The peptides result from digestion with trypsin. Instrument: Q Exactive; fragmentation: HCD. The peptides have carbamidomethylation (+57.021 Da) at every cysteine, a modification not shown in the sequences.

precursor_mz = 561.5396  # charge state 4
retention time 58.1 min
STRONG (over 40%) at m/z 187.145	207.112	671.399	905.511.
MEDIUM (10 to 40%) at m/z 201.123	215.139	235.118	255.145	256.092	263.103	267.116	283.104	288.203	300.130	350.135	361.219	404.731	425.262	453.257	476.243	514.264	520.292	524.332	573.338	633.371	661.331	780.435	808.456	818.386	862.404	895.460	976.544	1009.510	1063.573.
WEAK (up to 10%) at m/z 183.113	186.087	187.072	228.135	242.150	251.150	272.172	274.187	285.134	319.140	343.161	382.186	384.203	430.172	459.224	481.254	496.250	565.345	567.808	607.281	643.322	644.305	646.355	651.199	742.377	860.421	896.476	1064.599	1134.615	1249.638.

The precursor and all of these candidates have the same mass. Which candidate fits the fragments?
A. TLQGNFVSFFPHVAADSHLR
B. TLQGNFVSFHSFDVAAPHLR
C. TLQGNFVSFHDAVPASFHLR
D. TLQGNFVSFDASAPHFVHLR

D fits best.

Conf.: 0.99
Marked peaks: 186.087 -> internal QG | 187.072 -> internal DA | 187.145 -> a2+ | 215.139 -> b2+ | 235.118 -> internal PH | 242.150 -> internal LQ | 251.150 -> internal HL | 263.103 -> internal FD | 285.134 -> internal HF | 288.203 -> y2+ | 300.130 -> internal QGN | 319.140 -> internal GNF | 350.135 -> internal SFD | 382.186 -> internal PHF | 384.203 -> internal HFV | 404.731 -> y6++ | 425.262 -> y3+ | 453.257 -> y7++ | 481.254 -> internal PHFV | 496.250 -> b5-H2O+ | 514.264 -> b5+ | 524.332 -> y4+ | 567.808 -> y10++ | 643.322 -> b6-H2O+ | 644.305 -> b6-NH3+ | 661.331 -> b6+ | 671.399 -> y5+ | 742.377 -> y13++ | 808.456 -> y6+ | 860.421 -> b16++ | 905.511 -> y7+ | 976.544 -> y8+ | 1063.573 -> y9+ | 1134.615 -> y10+ | 1249.638 -> y11+
Probable co-eluting peptide: INDFITFPR, 2+, precursor 561.80. Ions: 228.135 -> b2+ | 272.172 -> y2+ | 343.161 -> b3+ | 633.371 -> y5+ | 780.435 -> y6+ | 1009.510 -> y8+